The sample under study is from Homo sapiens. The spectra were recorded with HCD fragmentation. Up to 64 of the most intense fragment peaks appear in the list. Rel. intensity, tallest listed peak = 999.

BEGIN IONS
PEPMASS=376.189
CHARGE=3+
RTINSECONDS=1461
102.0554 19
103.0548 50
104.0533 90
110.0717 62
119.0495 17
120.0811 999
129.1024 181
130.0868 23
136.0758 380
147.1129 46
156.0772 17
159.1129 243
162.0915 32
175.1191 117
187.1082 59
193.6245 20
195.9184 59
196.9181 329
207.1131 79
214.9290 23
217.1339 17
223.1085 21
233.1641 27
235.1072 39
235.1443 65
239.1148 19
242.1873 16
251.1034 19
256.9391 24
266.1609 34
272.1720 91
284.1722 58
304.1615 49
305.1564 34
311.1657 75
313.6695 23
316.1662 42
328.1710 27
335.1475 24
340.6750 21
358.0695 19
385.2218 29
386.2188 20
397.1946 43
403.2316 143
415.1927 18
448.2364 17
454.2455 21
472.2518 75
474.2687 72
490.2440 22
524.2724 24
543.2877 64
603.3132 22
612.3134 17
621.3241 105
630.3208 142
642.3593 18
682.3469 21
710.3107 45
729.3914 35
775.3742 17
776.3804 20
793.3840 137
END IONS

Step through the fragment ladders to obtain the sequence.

With m/z 376.189 and charge 3+, the precursor has a neutral mass of 1125.545 Da.

From a start of water plus a proton (19.018), the y ions read from the C-terminal end:
y1 147.1129: +128.0951 = K
y2 284.1722: +137.0593 = H
y3 385.2218: +101.0496 = T
y4 472.2518: +87.0300 = S
y5 543.2877: +71.0359 = A
y6 630.3208: +87.0331 = S
y7 793.3840: +163.0632 = Y
Final y -> MH+: 333.17 = a gap that this step does not resolve

Combined: (333.17 Da)YSASTHK. These steps give only the mass of each gap.

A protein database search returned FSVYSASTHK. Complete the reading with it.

- FSV: calculated 333.169, observed 333.17
Total: 1125.545 Da calculated, 1125.545 Da from the precursor.

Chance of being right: 99%
Fragment ions: 147.1129 y1; 284.1722 y2; 385.2218 y3; 472.2518 y4; 543.2877 y5; 630.3208 y6; 793.3840 y7; 397.1946 y7++; 490.2440 y9++; 235.1072 b2; 129.1024 y1-H2O; 130.0868 y1-NH3; 266.1609 y2-H2O; 454.2455 y4-H2O; 612.3134 y6-H2O; 775.3742 y7-H2O; 316.1662 b3-H2O; 207.1131 a2; 159.1129 SV-CO internal; 187.1082 SV internal; 223.1085 YS-CO internal; 239.1148 TH internal; 251.1034 YS internal; 110.0717 imm. H; 120.0811 imm. F; 136.0758 imm. Y